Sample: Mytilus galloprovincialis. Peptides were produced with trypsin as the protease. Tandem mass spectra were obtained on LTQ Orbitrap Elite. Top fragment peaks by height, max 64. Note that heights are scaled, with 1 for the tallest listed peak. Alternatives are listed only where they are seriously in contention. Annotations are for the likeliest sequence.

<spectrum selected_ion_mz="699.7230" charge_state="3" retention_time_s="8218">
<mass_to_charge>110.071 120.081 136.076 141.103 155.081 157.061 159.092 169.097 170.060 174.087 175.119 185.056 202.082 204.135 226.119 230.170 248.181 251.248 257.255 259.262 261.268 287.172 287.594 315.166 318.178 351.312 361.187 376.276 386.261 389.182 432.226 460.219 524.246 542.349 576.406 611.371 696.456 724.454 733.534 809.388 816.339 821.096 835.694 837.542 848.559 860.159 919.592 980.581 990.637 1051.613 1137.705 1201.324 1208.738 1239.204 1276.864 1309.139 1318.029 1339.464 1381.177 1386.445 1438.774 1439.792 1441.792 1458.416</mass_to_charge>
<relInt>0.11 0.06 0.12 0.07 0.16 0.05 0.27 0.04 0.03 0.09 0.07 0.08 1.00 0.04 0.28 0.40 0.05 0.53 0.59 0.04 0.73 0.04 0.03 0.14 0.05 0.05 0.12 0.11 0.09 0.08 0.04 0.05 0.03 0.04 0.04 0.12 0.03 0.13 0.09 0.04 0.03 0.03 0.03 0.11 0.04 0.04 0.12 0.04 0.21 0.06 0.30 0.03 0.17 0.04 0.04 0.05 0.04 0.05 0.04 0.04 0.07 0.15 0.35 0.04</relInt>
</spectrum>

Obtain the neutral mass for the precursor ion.
The calculation (m/z − 1.00728) × 3 returns 2096.147 Da.

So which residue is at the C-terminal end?
That is lysine (K).

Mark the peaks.
* 120.081 = immonium F
* 136.076 = immonium Y
* 159.092 = immonium W
* 174.087 = a2
* 185.056 = b2-NH3
* 202.082 = b2
* 226.119 = internal PGA
* 230.170 = tag ion
* 287.172 = a3
* 315.166 = b3
* 361.187 = internal AFAA
* 376.276 = y1
* 389.182 = internal PGAY
* 460.219 = internal PGAYA
* 733.534 = y2
* 848.559 = y3
* 919.592 = y4
* 990.637 = y5
* 1137.705 = y6
* 1208.738 = y7

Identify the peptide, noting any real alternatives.
SNLWPGAYAFAADK[TMT6plex]K[TMT6plex]
Reliability: very high
Close rivals: none close

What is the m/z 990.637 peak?
What appears at m/z 990.637 is y5, namely the last 5 residues (AADKK), charge 1+.

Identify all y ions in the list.
y1, y2, y3, y4, y5, y6 and y7.

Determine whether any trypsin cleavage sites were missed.
After K14; 1 in total.